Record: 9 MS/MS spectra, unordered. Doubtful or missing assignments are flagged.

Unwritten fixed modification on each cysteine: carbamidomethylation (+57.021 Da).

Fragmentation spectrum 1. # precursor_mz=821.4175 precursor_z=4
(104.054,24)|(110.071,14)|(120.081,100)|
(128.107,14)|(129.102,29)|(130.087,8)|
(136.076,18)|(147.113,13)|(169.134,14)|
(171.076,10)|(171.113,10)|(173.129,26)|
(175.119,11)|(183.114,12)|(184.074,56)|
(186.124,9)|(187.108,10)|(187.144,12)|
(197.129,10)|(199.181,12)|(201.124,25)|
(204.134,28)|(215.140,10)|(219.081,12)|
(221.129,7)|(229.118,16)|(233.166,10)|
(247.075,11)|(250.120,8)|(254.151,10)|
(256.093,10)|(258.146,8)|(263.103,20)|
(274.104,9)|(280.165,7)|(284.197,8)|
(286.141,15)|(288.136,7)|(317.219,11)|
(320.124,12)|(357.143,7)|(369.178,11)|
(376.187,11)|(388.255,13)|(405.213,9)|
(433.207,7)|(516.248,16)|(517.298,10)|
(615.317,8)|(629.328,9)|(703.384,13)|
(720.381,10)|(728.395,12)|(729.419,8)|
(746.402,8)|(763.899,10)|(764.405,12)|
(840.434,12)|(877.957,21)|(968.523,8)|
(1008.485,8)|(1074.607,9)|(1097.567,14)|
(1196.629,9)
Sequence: VTFDGLLFDMDGTIIDSTAAVEKHWEAIGK with an M+3 precursor
Match probability: 99%
Chemical formula: C148H227N35O47S
Neutral mass: 3281.641 Da (M+3 peak)
Peak assignments: y1 (147.113); y2 (204.134); y3 (317.219); y4 (388.255); y5 (517.298); y6 (703.384); y7 (840.434); y8 (968.523); y9 (1097.567); y10 (1196.629); y13(2+) (720.381); y14(2+) (763.899); y16(2+) (877.957); b2 (201.124); b7 (746.402); b9 (1008.485); y1-18 (129.102); y1-17 (130.087); y2-18 (186.124); y2-17 (187.108); b2-18 (183.114); b6-18 (615.317); b7-18 (728.395); a2 (173.129); internal GL (171.113); internal TI-28 (187.144); internal TI-18 (197.129); internal TI (215.140); internal DM-28 (219.081); internal ID (229.118); internal DM (247.075); internal DGT-18 (256.093); internal EK (258.146); internal FD (263.103); internal DGT (274.104); internal GLL (284.197); internal DGL (286.141); internal FDG (320.124); internal LFD (376.187); internal FDGL (433.207); imm M (104.054); imm H (110.071); imm F (120.081); y14(2+) 13C (764.405)

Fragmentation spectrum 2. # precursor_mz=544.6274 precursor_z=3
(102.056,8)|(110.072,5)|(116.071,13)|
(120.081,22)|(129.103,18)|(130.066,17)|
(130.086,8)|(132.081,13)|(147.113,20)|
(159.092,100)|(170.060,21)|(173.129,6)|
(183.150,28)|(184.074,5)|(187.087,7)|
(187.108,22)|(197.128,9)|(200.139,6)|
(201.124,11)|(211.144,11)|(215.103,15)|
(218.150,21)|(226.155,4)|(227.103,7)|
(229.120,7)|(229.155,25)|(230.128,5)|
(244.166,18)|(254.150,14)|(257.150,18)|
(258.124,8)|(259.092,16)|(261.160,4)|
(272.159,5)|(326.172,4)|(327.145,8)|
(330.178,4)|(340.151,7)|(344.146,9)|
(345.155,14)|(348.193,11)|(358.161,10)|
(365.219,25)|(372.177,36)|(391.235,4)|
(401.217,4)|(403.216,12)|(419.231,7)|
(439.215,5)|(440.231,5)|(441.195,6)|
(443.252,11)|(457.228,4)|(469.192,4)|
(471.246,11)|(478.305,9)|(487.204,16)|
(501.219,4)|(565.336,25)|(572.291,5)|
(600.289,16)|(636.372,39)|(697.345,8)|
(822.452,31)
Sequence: IE[+14.0157]DVEPIWASLFAK
Match probability: 85%
Chemical formula: C78H118N16O22
Precursor mass error: -0.2 ppm
Neutral mass: 1630.860 Da
Peak assignments: y1 (147.113); y2 (218.150); y3 (365.219); y4 (478.305); y5 (565.336); y6 (636.372); y7 (822.452); b2 (257.150); b3 (372.177); b4 (471.246); b5 (600.289); b6 (697.345); y1-18 (129.103); y1-17 (130.086); y2-18 (200.139); y2-17 (201.124); y3-17 (348.193); y7-17(2+) (403.216); a2 (229.155); a4 (443.252); a5 (572.291); internal PI-28 (183.150); internal DV-28 (187.108); internal PI (211.144); internal DV (215.103); internal EP (227.103); internal VE (229.120); internal WA-28 (230.128); internal ASL-18 (254.150); internal WA (258.124); internal E[+14.0157]D (259.092); internal LF (261.160); internal ASL (272.159); internal VEP (326.172); internal WAS-18 (327.145); internal E[+14.0157]DV-18 (340.151); internal DVE (344.146); internal WAS (345.155); internal E[+14.0157]DV (358.161); internal ASLF (419.231); internal E[+14.0157]DVE (487.204); imm E (102.056); imm F (120.081); imm W (159.092)

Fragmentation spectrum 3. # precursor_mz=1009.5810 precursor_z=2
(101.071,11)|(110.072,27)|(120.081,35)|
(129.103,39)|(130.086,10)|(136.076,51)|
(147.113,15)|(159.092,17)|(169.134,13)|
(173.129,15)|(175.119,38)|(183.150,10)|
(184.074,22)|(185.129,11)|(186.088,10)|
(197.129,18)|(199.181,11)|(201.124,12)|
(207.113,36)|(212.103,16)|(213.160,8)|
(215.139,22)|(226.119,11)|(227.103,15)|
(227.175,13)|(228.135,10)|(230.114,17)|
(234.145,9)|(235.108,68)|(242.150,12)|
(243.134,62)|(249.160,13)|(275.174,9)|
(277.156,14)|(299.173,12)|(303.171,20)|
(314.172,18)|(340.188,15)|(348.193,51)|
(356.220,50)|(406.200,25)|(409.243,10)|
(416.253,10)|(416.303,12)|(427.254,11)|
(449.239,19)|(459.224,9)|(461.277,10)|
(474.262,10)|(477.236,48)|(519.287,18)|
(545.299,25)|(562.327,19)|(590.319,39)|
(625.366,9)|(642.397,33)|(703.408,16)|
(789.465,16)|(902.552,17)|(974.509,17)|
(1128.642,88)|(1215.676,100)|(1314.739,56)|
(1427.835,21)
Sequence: AYLELLVSPELFPEIKR with an M+1 precursor
Match probability: 99%
Chemical formula: C96H153N21O26
Neutral mass: 2017.147 Da (M+1 peak)
Peak assignments: y1 (175.119); y3 (416.303); y5 (642.397); y6 (789.465); y7 (902.552); y9 (1128.642); y10 (1215.676); y11 (1314.739); y12 (1427.835); b2 (235.108); b3 (348.193); b4 (477.236); b5 (590.319); b6 (703.408); y5-17 (625.366); b4-18 (459.224); a2 (207.113); a4 (449.239); a5 (562.327); internal LL-28 (199.181); internal LV (213.160); internal LE-28 (215.139); internal PE (227.103); internal LL (227.175); internal LE (243.134); internal YL-28 (249.160); internal YL (277.156); internal PEL (340.188); internal LEL (356.220); internal YLE (406.200); internal YLEL (519.287); imm F (120.081); imm Y (136.076)

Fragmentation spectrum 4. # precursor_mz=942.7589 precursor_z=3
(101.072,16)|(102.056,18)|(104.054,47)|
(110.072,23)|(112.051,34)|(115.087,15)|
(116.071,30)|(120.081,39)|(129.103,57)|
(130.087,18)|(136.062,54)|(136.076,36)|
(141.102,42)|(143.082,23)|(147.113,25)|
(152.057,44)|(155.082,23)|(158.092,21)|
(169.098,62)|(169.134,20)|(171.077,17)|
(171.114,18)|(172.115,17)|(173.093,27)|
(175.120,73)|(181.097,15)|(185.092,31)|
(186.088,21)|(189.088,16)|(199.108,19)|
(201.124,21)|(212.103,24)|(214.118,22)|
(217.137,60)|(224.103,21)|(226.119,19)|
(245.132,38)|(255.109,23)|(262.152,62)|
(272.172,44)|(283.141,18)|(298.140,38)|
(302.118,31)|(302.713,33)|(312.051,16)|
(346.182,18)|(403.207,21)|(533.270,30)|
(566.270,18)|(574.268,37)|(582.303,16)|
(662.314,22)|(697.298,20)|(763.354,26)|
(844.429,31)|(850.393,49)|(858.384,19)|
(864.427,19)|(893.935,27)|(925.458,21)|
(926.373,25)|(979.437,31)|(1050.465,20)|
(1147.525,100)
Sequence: MLTTSSGLM[+15.9949]T[+79.9663]PTGTTTPAESTEAAESR with an M+2 precursor
Match probability: 30%
Close rivals: MLTTS[+79.9663]SGLM[+15.9949]TPTGTTTPAESTEAAESR with an M+2 precursor, 10%; MLTTSS[+79.9663]GLM[+15.9949]TPTGTTTPAESTEAAESR with an M+2 precursor, 10%; MLTTSSGLM[+15.9949]TPTGTTT[+79.9663]PAESTEAAESR with an M+2 precursor, 10%
Neutral mass: 2825.255 Da (M+2 peak)
Peak assignments (best match): y1 (175.120); y2 (262.152); y5 (533.270); y6 (662.314); y7 (763.354); y8 (850.393); y9 (979.437); y10 (1050.465); y11 (1147.525); y11(2+) (574.268); b2 (245.132); b3 (346.182); y1-17 (158.092); a2 (217.137); internal PAE (298.140); imm E (102.056); imm M (104.054)

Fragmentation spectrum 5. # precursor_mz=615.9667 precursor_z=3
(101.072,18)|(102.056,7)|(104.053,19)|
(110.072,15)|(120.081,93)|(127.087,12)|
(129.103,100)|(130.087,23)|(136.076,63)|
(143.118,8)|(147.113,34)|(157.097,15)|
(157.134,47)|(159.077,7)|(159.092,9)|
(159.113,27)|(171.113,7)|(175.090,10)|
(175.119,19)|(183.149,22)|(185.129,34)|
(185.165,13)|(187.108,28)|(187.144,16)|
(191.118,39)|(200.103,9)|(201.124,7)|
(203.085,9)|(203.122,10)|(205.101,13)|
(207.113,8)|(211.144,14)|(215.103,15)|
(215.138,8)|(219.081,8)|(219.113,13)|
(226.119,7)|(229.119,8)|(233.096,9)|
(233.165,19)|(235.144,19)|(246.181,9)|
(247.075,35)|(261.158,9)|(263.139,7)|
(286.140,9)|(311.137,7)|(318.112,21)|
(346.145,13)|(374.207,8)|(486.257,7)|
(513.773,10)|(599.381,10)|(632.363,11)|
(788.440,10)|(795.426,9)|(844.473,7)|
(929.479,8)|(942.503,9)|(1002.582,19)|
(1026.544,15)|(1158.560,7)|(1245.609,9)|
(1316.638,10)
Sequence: not identified
Neutral mass: 1844.878 Da

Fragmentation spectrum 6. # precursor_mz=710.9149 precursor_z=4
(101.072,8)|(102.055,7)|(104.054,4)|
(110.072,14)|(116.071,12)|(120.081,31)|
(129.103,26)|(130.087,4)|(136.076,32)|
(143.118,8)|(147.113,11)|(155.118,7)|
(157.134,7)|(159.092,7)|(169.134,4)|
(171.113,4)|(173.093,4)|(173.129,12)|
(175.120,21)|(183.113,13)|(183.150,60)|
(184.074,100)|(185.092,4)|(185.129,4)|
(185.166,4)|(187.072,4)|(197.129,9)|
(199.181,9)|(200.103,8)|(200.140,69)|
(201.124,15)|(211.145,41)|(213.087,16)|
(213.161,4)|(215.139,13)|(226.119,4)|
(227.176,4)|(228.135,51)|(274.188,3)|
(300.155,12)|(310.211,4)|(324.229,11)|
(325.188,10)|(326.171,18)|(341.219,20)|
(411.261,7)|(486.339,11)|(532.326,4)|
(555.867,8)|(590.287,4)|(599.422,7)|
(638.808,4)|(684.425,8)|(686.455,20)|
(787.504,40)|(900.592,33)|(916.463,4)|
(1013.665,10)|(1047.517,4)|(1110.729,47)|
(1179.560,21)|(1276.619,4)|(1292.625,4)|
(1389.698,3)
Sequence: NILPLLAHSTNTEDPIPLLTSIVLVR with an M+1 precursor
Match probability: 85%
Close rivals: NILPLLAHSTN[+0.9840]TEDPIPLLTSIVLVR, 5%
Chemical formula: C129H219N33O38
Neutral mass: 2839.630 Da (M+1 peak)
Peak assignments (best match): y1 (175.120); y2 (274.188); y4 (486.339); y5 (599.422); y6 (686.455); y7 (787.504); y8 (900.592); y9 (1013.665); y10 (1110.729); y10(2+) (555.867); b2 (228.135); b3 (341.219); a2 (200.140); internal ILP (324.229); internal DPI (326.171); internal PLLAH (532.326); imm E (102.055); imm H (110.072)

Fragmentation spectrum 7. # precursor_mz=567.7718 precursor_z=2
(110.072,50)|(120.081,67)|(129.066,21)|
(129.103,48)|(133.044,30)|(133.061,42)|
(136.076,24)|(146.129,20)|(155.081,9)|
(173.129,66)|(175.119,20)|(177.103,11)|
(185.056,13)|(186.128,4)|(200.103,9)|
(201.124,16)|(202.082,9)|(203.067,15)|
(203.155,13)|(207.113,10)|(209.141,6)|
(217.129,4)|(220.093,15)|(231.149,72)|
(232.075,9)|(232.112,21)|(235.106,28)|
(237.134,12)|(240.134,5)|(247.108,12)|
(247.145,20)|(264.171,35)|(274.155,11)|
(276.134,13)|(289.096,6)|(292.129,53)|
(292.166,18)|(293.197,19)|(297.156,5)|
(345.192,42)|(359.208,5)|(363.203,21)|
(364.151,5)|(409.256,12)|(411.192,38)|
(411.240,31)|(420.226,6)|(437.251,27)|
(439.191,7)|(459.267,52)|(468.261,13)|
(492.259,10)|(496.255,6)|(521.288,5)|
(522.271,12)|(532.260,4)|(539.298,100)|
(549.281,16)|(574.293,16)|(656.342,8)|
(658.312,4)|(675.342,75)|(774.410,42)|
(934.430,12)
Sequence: AGACVTDNGLR with an M+1 precursor
Match probability: 99%
Chemical formula: C44H76N16O17S
Neutral mass: 1133.529 Da (M+1 peak)
Peak assignments: y1 (175.119); y4 (459.267); y5 (574.293); y6 (675.342); y7 (774.410); b2 (129.066); b3 (200.103); y6-17 (658.312); imm C(cam) (133.044)

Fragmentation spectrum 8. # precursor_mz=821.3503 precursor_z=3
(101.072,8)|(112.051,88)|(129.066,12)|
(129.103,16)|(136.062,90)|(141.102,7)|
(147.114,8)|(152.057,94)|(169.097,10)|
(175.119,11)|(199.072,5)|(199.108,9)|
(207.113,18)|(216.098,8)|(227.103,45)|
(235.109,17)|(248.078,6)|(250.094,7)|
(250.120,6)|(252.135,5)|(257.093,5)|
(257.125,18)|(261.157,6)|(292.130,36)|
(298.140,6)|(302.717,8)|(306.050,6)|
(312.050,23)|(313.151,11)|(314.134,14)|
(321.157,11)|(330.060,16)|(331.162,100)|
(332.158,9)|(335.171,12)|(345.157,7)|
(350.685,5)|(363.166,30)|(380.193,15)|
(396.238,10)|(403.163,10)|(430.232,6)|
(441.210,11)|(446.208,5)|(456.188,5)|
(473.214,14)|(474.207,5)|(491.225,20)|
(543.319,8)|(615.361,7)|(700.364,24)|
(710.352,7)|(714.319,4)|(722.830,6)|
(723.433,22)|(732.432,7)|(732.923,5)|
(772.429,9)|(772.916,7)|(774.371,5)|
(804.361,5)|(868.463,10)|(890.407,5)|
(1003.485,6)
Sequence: unassigned
Neutral mass: 2461.029 Da

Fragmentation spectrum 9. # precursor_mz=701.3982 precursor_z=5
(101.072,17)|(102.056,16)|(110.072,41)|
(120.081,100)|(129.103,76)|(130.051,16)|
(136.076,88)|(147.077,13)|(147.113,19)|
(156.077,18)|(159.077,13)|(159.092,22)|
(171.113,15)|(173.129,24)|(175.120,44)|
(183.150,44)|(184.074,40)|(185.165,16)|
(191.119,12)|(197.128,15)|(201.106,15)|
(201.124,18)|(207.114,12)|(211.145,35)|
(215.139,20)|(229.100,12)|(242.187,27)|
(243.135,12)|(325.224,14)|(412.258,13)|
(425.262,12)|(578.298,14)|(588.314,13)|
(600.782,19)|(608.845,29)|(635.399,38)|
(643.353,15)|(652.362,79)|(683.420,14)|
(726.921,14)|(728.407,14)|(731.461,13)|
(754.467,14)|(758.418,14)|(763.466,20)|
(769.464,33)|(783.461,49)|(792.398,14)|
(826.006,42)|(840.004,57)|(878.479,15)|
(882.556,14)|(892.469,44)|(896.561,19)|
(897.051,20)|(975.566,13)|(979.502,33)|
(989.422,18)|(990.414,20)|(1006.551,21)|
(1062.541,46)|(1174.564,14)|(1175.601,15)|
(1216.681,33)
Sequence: RLGGVLSALSTRPGSLLLTGYATPIQDQPLHIR with an M+2 precursor
Match probability: 90%
Chemical formula: C156H262N46O45
Neutral mass: 3501.955 Da (M+2 peak)
Peak assignments: y1 (175.120); y3 (425.262); y5 (635.399); y6 (763.466); y7 (878.479); y8 (1006.551); y10 (1216.681); y10(2+) (608.845); b7 (683.420); b8 (754.467); b15(2+) (726.921); b16(2+) (783.461); b17(2+) (840.004); b20(2+) (975.566); imm Q (101.072); imm H (110.072); imm Y (136.076)

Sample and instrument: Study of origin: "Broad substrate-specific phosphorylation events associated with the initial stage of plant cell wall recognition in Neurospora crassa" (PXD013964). The sample was sourced from Neurospora crassa. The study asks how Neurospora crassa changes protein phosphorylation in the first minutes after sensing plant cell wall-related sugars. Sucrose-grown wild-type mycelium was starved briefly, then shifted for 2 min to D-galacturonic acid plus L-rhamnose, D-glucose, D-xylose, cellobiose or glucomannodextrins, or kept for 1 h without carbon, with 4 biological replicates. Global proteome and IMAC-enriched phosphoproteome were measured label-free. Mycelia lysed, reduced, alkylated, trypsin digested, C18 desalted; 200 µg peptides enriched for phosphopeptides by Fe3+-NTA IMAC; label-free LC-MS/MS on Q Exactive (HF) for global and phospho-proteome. The digestion used trypsin.